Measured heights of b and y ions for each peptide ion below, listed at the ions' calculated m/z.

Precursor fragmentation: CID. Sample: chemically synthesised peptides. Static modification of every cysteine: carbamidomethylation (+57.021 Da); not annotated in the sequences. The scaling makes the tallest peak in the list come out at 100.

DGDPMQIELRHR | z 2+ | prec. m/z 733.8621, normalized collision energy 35
1294.668[1%] (y10)
1292.605[2%] (b11)
1179.641[1%] (y9)
1155.546[1%] (b10)
1082.589[1%] (y8)
999.445[1%] (b9)
951.548[1%] (y7)
886.361[1%] (b8)
823.490[1%] (y6)
757.319[1%] (b7)
710.406[1%] (y5)
676.349[25%] (y11(2+))
647.838[1%] (y10(2+))
646.806[1%] (b11(2+))
644.234[1%] (b6)
590.324[100%] (y9(2+))
581.363[8%] (y4)
578.277[1%] (b10(2+))
516.176[1%] (b5)
476.278[1%] (y7(2+))
468.279[1%] (y3)
412.248[1%] (y6(2+))
385.135[1%] (b4)
312.178[1%] (y2)
288.083[1%] (b3)

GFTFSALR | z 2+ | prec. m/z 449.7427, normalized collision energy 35
724.366[11%] (b7)
694.388[100%] (y6)
611.282[12%] (b6)
593.341[55%] (y5)
540.245[16%] (b5)
446.272[14%] (y4)
359.240[22%] (y3)
347.698[36%] (y6(2+))
306.145[45%] (b3)
297.174[1%] (y5(2+))
288.203[19%] (y2)
205.097[29%] (b2)
175.119[9%] (y1)

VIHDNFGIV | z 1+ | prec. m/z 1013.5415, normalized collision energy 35
914.473[3%] (y8)
896.462[100%] (b8)
801.389[17%] (y7)
783.378[22%] (b7)
726.357[28%] (b6)
664.330[1%] (y6)
579.289[6%] (b5)
549.303[1%] (y5)
465.246[4%] (b4)
435.260[1%] (y4)
350.219[2%] (b3)